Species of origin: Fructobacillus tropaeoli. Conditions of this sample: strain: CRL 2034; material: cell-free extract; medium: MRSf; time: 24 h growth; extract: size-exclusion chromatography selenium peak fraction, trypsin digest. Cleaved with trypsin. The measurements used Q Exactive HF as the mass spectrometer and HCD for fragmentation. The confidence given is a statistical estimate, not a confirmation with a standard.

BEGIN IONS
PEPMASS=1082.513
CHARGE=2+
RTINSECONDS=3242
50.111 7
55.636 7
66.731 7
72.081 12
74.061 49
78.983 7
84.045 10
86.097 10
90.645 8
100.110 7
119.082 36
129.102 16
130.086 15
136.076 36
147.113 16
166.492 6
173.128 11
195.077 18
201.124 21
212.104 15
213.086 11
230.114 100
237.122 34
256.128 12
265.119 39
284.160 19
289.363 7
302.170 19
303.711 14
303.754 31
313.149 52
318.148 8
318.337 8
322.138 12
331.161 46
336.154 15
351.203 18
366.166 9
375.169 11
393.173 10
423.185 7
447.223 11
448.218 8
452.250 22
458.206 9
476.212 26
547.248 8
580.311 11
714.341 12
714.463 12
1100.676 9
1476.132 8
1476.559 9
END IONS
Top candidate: TQTYASAYAQQLEEQTGFK
Certainty: high, 90%
Modifications: none | Chemical formula: C95H142N24O34 | Calculated mass: 2163.0120 Da | Matched intensity: 61% | Backbone bonds with an ion: 6 of 18 | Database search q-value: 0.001 | From protein: tRNA(Met) cytidine acetate ligase (tmcAL, A0ABN9YTZ1) | Measured neutral mass: 2163.011 Da
Peaks accounted for:
y1	147.11
y3	351.20
y4	452.25
y5	580.31
b2	230.11
b3	331.16
y1-H2O	129.10
y1-NH3	130.09
b2-H2O	212.10
b2-NH3	213.09
b3-H2O	313.15
b4-H2O	476.21
b5-H2O	547.25
a1	74.06
internal-TY-CO	237.12
internal-TY	265.12
internal-TYA-H2O	318.15
internal-YAS	322.14
internal-TYA	336.15
internal-TYAS	423.19
imm E-H2O	84.05
imm L/I	86.10
imm Y	136.08